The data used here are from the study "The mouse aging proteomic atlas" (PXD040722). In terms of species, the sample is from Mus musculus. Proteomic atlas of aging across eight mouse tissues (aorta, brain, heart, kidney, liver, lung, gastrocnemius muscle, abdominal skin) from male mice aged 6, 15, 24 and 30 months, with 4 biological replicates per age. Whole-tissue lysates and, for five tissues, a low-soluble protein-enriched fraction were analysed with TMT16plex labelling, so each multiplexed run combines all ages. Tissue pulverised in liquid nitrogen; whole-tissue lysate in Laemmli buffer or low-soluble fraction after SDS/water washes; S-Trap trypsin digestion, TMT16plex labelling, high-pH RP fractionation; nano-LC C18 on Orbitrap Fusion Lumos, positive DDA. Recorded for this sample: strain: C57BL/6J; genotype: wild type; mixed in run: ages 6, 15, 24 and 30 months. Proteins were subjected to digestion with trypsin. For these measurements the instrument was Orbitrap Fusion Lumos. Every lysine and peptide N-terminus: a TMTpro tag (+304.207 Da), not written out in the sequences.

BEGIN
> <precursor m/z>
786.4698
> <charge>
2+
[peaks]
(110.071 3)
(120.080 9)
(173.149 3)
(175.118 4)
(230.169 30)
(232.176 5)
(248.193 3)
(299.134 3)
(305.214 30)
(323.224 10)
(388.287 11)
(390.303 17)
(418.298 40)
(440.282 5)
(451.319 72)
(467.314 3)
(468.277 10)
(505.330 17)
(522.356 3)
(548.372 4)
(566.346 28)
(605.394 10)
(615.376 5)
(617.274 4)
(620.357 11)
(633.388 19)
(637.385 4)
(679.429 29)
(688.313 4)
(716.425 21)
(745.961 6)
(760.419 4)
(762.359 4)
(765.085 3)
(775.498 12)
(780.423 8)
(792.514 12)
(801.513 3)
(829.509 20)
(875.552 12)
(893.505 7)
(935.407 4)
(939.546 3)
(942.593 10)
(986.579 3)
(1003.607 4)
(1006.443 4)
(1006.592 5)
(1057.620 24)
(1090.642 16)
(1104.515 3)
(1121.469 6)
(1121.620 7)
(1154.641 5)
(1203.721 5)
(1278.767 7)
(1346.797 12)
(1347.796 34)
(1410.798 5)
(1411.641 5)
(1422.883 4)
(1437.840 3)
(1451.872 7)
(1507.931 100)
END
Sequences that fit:
1. LSQM(ox)ILDK - near certain, 99%
Error: +0.1 ppm | Backbone bonds with an ion: 7 of 7 | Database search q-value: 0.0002 | From protein: 26S proteasome non-ATPase regulatory subunit 11 (Psmd11, Q8BG32) | Order not fixed by the main ion series: none
Interpreted peaks: 451.319 = y1 | 418.298 = b1 | 305.214 = whole tag | 679.429 = y3 | 566.346 = y2 | 1057.620 = b7-CH4SO | 716.425 = b4-CH4SO | 829.509 = b5-CH4SO | 633.388 = b3 | 505.330 = b2 | 390.303 = a1 | 1090.642 = y7-CH4SO | 792.514 = y4 | 875.552 = y5-CH4SO | 605.394 = a3 | 942.593 = b6-CH4SO | 780.423 = b4 | 893.505 = b5 | 1121.620 = b7 | 1154.641 = y7 | 1006.592 = b6 | 615.376 = b3-H2O | 1003.607 = y6-CH4SO | 939.546 = y5